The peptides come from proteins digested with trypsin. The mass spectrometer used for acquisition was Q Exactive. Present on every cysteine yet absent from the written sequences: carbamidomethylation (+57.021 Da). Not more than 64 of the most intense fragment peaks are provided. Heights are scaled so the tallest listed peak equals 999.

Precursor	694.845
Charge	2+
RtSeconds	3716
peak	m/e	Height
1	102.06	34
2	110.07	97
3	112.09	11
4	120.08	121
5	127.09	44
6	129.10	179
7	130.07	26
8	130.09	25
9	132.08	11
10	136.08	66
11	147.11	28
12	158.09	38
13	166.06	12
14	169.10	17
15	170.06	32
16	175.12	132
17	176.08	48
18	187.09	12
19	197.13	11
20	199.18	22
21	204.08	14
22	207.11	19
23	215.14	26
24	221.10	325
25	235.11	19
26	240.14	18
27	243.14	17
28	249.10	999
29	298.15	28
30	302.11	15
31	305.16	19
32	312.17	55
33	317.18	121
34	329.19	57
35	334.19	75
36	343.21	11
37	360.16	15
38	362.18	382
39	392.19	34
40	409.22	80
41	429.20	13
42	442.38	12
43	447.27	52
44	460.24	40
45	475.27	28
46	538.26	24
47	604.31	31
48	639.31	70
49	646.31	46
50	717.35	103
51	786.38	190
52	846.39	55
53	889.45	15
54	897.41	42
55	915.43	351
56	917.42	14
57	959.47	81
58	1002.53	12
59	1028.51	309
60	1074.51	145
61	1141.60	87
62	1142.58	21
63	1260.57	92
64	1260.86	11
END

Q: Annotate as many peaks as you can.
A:
y1: 175.12
y3: 329.19
y4: 460.24
y5: 646.31
y6: 717.35
y7: 846.39
y8: 959.47
y9: 1074.51
y10: 1260.57
y1-NH3: 158.09
y3-NH3: 312.17
b2-NH3: 298.15
E immonium: 102.06
R-NH3 immonium: 112.09

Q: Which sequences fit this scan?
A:
#1 KWDLEAWMPGR: high, 99%

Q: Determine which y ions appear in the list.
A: y1, y3, y4, y5, y6, y7, y8, y9 and y10.

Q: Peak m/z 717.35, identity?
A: At m/z 717.35 the ion is y6, which denotes the last 6 residues (AWMPGR), charge 1+.

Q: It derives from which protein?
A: Serine--tRNA ligase (serS, A0A0B7GRK3, Treponema phagedenis), residues 336 to 346; the same sequence is also encoded elsewhere (other genes: 4).